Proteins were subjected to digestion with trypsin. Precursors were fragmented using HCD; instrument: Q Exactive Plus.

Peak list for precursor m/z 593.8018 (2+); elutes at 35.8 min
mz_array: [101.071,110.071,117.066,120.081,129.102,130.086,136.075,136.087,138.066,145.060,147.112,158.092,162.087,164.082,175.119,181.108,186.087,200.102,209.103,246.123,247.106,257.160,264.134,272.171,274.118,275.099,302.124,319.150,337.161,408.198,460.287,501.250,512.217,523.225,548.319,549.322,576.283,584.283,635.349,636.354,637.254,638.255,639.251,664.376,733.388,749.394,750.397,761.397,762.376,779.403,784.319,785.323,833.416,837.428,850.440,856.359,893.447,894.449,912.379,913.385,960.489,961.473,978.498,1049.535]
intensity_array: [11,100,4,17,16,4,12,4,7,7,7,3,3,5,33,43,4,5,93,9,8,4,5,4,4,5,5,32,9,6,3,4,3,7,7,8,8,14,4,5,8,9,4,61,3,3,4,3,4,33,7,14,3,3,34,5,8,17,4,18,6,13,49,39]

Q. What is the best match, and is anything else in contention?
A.
1. HAQAN[+0.9840]GFSVVR (0.99)

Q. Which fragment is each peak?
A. 175.119 is y1+; 460.287 is y4+; 664.376 is y6+; 779.403 is y7+; 850.440 is y8+; 978.498 is y9+; 1049.535 is y10+; 209.103 is b2+; 337.161 is b3+; 408.198 is b4+; 523.225 is b5+; 158.092 is y1-NH3+; 257.160 is y2-NH3+; 761.397 is y7-H2O+; 762.376 is y7-NH3+; 833.416 is y8-NH3+; 960.489 is y9-H2O+; 961.473 is y9-NH3+; 319.150 is b3-H2O+; 181.108 is a2+; 200.102 is int AQ; 101.071 is immonium Q; 110.071 is immonium H; 120.081 is immonium F

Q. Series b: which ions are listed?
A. b2, b3, b4 and b5.

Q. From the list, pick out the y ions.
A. y1, y4, y6, y7, y8, y9 and y10.

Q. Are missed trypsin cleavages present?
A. Zero.